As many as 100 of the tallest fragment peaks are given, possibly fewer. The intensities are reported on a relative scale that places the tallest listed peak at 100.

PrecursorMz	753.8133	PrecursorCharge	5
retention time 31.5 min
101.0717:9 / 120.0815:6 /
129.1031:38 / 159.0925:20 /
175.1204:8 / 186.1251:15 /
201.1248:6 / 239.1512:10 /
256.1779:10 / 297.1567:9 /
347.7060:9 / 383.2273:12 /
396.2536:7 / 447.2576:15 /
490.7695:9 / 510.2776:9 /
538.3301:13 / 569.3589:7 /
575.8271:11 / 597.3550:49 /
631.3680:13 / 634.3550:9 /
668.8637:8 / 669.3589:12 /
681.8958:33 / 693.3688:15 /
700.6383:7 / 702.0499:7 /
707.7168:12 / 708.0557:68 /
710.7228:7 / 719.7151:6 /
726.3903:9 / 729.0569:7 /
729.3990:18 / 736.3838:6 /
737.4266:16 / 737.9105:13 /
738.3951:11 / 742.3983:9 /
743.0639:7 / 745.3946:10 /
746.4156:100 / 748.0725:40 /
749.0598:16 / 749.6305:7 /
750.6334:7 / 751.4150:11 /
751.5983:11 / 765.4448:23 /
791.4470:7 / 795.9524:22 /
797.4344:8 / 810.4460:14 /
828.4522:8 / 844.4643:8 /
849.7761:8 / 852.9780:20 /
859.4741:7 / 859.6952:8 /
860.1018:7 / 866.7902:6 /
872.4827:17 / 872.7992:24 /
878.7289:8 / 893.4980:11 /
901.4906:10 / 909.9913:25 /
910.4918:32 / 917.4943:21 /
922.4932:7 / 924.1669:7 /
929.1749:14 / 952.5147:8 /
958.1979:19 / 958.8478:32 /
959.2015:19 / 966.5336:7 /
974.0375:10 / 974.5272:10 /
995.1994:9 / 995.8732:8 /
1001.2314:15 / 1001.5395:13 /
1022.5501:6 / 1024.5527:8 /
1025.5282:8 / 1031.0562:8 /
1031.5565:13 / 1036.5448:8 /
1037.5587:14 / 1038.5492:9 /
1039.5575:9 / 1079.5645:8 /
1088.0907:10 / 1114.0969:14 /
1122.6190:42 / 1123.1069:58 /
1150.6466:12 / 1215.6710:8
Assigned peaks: y1 at 175.1204, y6²⁺ at 396.2536, y9²⁺ at 538.3301, y10²⁺ at 631.3680, y11²⁺ at 681.8958, y12²⁺ at 746.4156, y13²⁺ at 795.9524, y14²⁺ at 852.9780, y15²⁺ at 909.9913, y16²⁺ at 966.5336, y19²⁺ at 1122.6190, y20³⁺ at 791.4470, y21³⁺ at 810.4460, y22³⁺ at 872.4827, y24³⁺ at 929.1749, y25³⁺ at 958.1979, b2 at 256.1779, b5 at 597.3550, b6²⁺ at 347.7060, b7 at 765.4448, b7²⁺ at 383.2273, b8 at 893.4980, b8²⁺ at 447.2576, b9²⁺ at 490.7695, b10 at 1037.5587, b11 at 1150.6466, b11²⁺ at 575.8271, b12²⁺ at 668.8637, b17²⁺ at 917.4943, b18²⁺ at 974.0375, b19²⁺ at 1031.0562, b20²⁺ at 1088.0907, b28³⁺ at 1024.5527, y12-NH3²⁺ at 737.9105, y14-NH3²⁺ at 844.4643, y15-NH3²⁺ at 901.4906, y19-NH3²⁺ at 1114.0969, b2-NH3 at 239.1512, b10-H2O²⁺ at 510.2776, b19-NH3²⁺ at 1022.5501, b20-NH3²⁺ at 1079.5645, a5 at 569.3589, int GK at 186.1251, int PAQ at 297.1567, immonium Q at 101.0717, immonium F at 120.0815, immonium W at 159.0925, y15²⁺ iso1 at 910.4918, b19²⁺ iso1 at 1031.5565
What it could be:
- VRPPFPAQSGLWGKPTNINNVETWANVPHILRR, very strong
Molecular formula: C172H266N52O44; Monoisotopic mass: 3764.0176 Da; Error: +3.3 ppm; Matched intensity: 54%; Bonds covered: 22 of 32; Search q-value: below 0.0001; Species: Acididesulfobacillus acetoxydans; Measured neutral mass: 3764.030 Da; Residues whose order the peaks leave open: V1-R2, P3-F5, P15-N17, A25-V27, H29-R32

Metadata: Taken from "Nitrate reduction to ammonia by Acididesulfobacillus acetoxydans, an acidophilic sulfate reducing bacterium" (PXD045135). This sample is of Acididesulfobacillus acetoxydans origin. Sample details: strain: DSM 29876; material: cells; medium: anoxic basal medium with glycerol and yeast extract; time: mid-exponential phase; treatment: sulfate as electron acceptor (20 mM sulfate). Proteolysis: trypsin. Tandem mass spectra were obtained on Orbitrap Exploris 480 by means of HCD fragmentation.